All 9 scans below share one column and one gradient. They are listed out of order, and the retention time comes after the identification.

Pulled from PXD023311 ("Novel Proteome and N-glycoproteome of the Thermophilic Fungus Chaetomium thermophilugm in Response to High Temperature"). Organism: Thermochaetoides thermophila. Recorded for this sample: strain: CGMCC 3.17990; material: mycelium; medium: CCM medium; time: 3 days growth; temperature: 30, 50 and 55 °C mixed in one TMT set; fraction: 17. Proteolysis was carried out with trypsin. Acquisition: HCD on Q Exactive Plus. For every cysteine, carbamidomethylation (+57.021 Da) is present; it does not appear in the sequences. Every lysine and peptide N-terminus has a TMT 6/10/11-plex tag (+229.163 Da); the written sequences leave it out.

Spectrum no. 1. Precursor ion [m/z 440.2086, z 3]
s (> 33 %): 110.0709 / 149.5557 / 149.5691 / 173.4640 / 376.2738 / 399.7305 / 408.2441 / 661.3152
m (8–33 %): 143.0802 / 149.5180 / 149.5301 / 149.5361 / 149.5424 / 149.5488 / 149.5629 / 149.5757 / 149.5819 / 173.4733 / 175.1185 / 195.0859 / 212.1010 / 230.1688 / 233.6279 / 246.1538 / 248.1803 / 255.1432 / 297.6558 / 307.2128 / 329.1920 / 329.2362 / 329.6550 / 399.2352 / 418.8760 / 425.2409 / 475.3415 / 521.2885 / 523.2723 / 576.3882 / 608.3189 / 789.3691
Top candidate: VCGN(+0.98)AGHM(+15.99)AR (probable, 95%)
Peak identities:
m/z 175.1185: y1
m/z 246.1538: y2
m/z 329.6550: y6++
m/z 329.2362: b1
m/z 661.3152: b4
m/z 789.3691: b6
m/z 329.1920: y3-CH4SO
m/z 523.2723: y5-CH4SO
m/z 297.6558: y6-CH4SO++
m/z 418.8760: p-CH4SO+++
m/z 110.0709: immonium H
m/z 230.1688: whole tag
tR = 6.5 min

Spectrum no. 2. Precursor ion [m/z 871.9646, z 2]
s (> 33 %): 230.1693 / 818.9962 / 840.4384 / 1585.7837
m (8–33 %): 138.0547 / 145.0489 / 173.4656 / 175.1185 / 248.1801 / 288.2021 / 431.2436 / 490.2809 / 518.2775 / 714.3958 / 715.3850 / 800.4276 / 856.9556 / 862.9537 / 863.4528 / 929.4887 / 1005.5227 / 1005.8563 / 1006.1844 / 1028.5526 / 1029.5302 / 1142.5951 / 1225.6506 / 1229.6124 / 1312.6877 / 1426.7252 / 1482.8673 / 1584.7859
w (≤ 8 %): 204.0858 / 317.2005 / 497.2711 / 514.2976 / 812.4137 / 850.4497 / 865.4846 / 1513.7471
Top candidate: SNSPVTNVNSPEIR (confident, 99%)
Peak identities:
m/z 175.1185: y1
m/z 288.2021: y2
m/z 514.2976: y4
m/z 1029.5302: y9
m/z 1225.6506: y11
m/z 1312.6877: y12
m/z 1426.7252: y13
m/z 317.2005: b1
m/z 431.2436: b2
m/z 518.2775: b3
m/z 714.3958: b5
m/z 929.4887: b7
m/z 1028.5526: b8
m/z 1142.5951: b9
m/z 497.2711: y4-NH3
m/z 490.2809: a3
m/z 862.9537: p-H2O++
m/z 863.4528: p-NH3++
m/z 230.1693: whole tag
tR = 14.0 min

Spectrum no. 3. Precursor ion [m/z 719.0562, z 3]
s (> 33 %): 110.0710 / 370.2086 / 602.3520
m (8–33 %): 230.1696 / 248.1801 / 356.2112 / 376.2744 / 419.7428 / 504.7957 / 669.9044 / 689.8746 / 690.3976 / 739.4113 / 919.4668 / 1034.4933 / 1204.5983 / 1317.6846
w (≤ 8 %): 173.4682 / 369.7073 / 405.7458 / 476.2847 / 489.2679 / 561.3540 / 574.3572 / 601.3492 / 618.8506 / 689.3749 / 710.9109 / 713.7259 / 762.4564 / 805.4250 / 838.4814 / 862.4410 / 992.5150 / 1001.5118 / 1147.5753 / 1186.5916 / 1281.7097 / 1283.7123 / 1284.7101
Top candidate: AMGLHVIGIDGGDEKGQ (confident, 99%)
Peak identities:
m/z 561.3540: y3
m/z 690.3976: y4
m/z 805.4250: y5
m/z 862.4410: y6
m/z 919.4668: y7
m/z 1034.4933: y8
m/z 1147.5753: y9
m/z 1204.5983: y10
m/z 1317.6846: y11
m/z 489.2679: b3
m/z 602.3520: b4
m/z 739.4113: b5
m/z 370.2086: b5++
m/z 838.4814: b6
m/z 419.7428: b6++
m/z 476.2847: b7++
m/z 504.7957: b8++
m/z 618.8506: b10++
m/z 1186.5916: y10-H2O
m/z 574.3572: a4
m/z 110.0710: immonium H
m/z 230.1696: whole tag
tR = 22.4 min

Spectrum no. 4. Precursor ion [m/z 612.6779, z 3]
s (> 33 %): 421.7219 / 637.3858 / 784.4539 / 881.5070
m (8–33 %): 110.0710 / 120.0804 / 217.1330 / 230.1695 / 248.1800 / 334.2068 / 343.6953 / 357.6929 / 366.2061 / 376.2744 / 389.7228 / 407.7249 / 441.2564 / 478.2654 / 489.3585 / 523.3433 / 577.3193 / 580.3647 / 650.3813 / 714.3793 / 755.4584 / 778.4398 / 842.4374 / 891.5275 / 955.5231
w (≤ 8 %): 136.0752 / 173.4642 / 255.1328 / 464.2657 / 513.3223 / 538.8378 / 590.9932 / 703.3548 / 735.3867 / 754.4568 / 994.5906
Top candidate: M(+15.99)LSHQLPFGGFK (confident, 99%)
Peak identities:
m/z 376.2744: y1
m/z 523.3433: y2
m/z 580.3647: y3
m/z 637.3858: y4
m/z 784.4539: y5
m/z 881.5070: y6
m/z 441.2564: y6++
m/z 994.5906: y7
m/z 577.3193: b3
m/z 714.3793: b4
m/z 357.6929: b4++
m/z 842.4374: b5
m/z 421.7219: b5++
m/z 955.5231: b6
m/z 478.2654: b6++
m/z 513.3223: b3-CH4SO
m/z 650.3813: b4-CH4SO
m/z 778.4398: b5-CH4SO
m/z 891.5275: b6-CH4SO
m/z 110.0710: immonium H
m/z 120.0804: immonium F
m/z 230.1695: whole tag
tR = 24.1 min

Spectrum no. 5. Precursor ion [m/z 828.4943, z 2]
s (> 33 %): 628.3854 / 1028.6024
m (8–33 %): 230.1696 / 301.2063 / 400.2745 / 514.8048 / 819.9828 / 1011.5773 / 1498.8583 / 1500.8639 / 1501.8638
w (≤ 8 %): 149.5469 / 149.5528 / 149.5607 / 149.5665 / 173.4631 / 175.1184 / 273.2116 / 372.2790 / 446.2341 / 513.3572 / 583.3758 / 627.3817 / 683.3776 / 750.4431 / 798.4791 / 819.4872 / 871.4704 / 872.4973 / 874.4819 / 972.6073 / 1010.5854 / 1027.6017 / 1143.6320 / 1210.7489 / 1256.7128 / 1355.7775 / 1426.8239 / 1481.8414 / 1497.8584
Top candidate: AVLDPQKPSSR (confident, 99%)
Peak identities:
m/z 175.1184: y1
m/z 446.2341: y4
m/z 1028.6024: y7
m/z 514.8048: y7++
m/z 1143.6320: y8
m/z 1256.7128: y9
m/z 1355.7775: y10
m/z 301.2063: b1
m/z 400.2745: b2
m/z 513.3572: b3
m/z 628.3854: b4
m/z 1210.7489: b7
m/z 1010.5854: y7-H2O
m/z 1011.5773: y7-NH3
m/z 273.2116: a1
m/z 372.2790: a2
m/z 819.4872: p-H2O++
m/z 819.9828: p-NH3++
m/z 583.3758: internal PQK
m/z 230.1696: whole tag
tR = 13.0 min

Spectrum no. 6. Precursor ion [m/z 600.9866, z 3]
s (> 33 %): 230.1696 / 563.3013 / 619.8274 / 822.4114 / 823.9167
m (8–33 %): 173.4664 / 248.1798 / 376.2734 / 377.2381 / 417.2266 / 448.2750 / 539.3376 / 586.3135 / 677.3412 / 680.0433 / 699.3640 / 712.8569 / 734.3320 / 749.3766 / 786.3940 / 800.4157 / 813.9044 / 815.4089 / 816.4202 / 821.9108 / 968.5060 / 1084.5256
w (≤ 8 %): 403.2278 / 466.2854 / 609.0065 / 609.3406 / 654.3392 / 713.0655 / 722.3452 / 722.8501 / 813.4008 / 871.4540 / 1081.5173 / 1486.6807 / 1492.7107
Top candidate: FAN(+0.98)GGRPATCYK (confident, 99%)
Peak identities:
m/z 376.2734: y1
m/z 539.3376: y2
m/z 699.3640: y3
m/z 800.4157: y4
m/z 871.4540: y5
m/z 968.5060: y6
m/z 619.8274: y9++
m/z 712.8569: y11++
m/z 377.2381: b1
m/z 448.2750: b2
m/z 563.3013: b3
m/z 677.3412: b5
m/z 417.2266: b6++
m/z 816.4202: b6-NH3
m/z 230.1696: whole tag
tR = 15.0 min

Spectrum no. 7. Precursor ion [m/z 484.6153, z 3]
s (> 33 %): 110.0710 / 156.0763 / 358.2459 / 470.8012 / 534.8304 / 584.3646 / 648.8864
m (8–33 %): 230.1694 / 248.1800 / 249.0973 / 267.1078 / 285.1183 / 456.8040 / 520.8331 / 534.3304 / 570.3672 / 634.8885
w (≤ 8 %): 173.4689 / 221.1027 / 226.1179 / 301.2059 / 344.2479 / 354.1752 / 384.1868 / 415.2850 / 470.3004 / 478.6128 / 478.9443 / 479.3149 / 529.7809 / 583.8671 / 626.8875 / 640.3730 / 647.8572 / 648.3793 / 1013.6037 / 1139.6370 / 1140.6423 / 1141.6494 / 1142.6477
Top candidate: AGKPQQVEH (confident, 99%)
Peak identities:
m/z 156.0763: y1
m/z 285.1183: y2
m/z 384.1868: y3
m/z 301.2059: b1
m/z 358.2459: b3++
m/z 470.8012: b5++
m/z 534.8304: b6++
m/z 584.3646: b7++
m/z 648.8864: b8++
m/z 267.1078: y2-H2O
m/z 640.3730: b8-NH3++
m/z 478.6128: p-H2O+++
m/z 478.9443: p-NH3+++
m/z 226.1179: internal PQ
m/z 354.1752: internal PQQ
m/z 415.2850: internal GK
m/z 110.0710: immonium H
m/z 230.1694: whole tag
tR = 7.5 min

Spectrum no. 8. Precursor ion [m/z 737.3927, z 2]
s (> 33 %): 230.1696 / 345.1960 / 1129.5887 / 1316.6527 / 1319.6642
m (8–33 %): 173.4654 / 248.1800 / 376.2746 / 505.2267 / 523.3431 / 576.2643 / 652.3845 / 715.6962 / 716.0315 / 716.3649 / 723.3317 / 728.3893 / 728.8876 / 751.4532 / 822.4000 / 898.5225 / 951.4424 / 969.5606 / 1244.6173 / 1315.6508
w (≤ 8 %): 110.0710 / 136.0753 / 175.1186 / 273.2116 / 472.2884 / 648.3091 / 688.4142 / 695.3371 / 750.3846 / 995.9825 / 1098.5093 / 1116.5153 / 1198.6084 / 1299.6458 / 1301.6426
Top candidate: N(+0.98)CAFVEFK (confident, 99%)
Peak identities:
m/z 376.2746: y1
m/z 523.3431: y2
m/z 652.3845: y3
m/z 751.4532: y4
m/z 898.5225: y5
m/z 969.5606: y6
m/z 1129.5887: y7
m/z 345.1960: b1
m/z 505.2267: b2
m/z 576.2643: b3
m/z 723.3317: b4
m/z 822.4000: b5
m/z 951.4424: b6
m/z 1098.5093: b7
m/z 695.3371: a4
m/z 728.3893: p-H2O++
m/z 230.1696: whole tag
m/z 728.8876: p-H2O++ iso1
tR = 25.3 min

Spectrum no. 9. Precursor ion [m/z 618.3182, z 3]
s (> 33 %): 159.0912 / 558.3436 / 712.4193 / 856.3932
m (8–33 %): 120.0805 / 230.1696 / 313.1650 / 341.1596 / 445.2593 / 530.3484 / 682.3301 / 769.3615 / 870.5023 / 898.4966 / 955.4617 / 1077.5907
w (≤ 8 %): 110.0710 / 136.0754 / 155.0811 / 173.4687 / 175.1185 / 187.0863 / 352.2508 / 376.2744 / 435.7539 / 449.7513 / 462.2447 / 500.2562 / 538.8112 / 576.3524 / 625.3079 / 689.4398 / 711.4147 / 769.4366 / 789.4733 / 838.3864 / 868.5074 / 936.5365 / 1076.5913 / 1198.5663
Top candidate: SQLPGWVSSGYWTR (confident, 99%)
Peak identities:
m/z 175.1185: y1
m/z 462.2447: y3
m/z 625.3079: y4
m/z 682.3301: y5
m/z 769.3615: y6
m/z 856.3932: y7
m/z 955.4617: y8
m/z 1198.5663: y10
m/z 445.2593: b2
m/z 558.3436: b3
m/z 712.4193: b5
m/z 898.4966: b6
m/z 838.3864: y7-H2O
m/z 530.3484: a3
m/z 870.5023: a6
m/z 155.0811: internal PG
m/z 341.1596: internal PGW
m/z 136.0754: immonium Y
m/z 159.0912: immonium W
m/z 230.1696: whole tag
tR = 29.4 min